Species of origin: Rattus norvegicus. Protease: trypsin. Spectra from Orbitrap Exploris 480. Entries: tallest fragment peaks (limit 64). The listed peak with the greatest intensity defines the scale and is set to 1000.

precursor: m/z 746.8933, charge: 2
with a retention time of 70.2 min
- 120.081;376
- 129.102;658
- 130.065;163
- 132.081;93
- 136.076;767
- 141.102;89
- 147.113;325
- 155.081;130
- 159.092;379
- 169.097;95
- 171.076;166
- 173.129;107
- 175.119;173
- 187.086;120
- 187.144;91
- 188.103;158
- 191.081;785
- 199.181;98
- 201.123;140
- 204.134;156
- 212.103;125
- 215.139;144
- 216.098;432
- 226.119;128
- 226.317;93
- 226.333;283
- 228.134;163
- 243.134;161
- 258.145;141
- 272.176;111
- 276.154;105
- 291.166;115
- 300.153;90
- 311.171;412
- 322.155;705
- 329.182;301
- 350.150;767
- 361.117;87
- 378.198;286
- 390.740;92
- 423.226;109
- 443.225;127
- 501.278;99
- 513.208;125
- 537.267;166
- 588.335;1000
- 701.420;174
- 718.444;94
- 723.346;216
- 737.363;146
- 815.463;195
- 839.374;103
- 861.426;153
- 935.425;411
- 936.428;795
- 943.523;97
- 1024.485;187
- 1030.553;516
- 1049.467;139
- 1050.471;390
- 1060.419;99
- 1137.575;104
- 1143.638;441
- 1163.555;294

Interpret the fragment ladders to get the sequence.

Precursor record: m/z 746.8933 | charge 2+ | neutral mass 1491.772 Da.

Stepping through the y ions from the C-terminus, beginning from water plus a proton (19.018):
y1 147.113: +128.095 = K
y2 204.134: +57.021 = G
y3 291.166: +87.032 = S
y4 378.198: +87.032 = S
y6 588.335: +210.137 = a gap (could be L/I + P, in either order)
y7 701.420: +113.085 = L/I
y8 815.463: +114.043 = N
y9 943.523: +128.060 = Q
y10 1030.553: +87.030 = S
y11 1143.638: +113.085 = L/I
The last y ion falls 349.14 short of MH+, which corresponds to a gap (could be W + Y, in either order)

The steps fix <349.14>LSQNL<210.137>SSGK, where a mass stands for residues that they leave open. Each L may be isoleucine.

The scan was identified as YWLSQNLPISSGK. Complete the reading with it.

YW accounts for the 349.14 gap (calc. 349.143).
PI accounts for the 210.137 gap (calc. 210.137).
Its calculated mass is 1491.772 Da, and the precursor gives 1491.772.

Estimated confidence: 0.99
Assignments:
m/z 588.335: y6
m/z 136.076: immonium Y
m/z 350.150: b2
m/z 322.155: a2
m/z 129.102: y1-H2O
m/z 1030.553: y10
m/z 1143.638: y11
m/z 311.171: internal-LSQ-H2O
m/z 159.092: immonium W
m/z 147.113: y1
m/z 329.182: internal-LSQ
m/z 378.198: y4
m/z 815.463: y8
m/z 701.420: y7
m/z 204.134: y2
m/z 443.225: internal-LSQN
m/z 291.166: y3
m/z 943.523: y9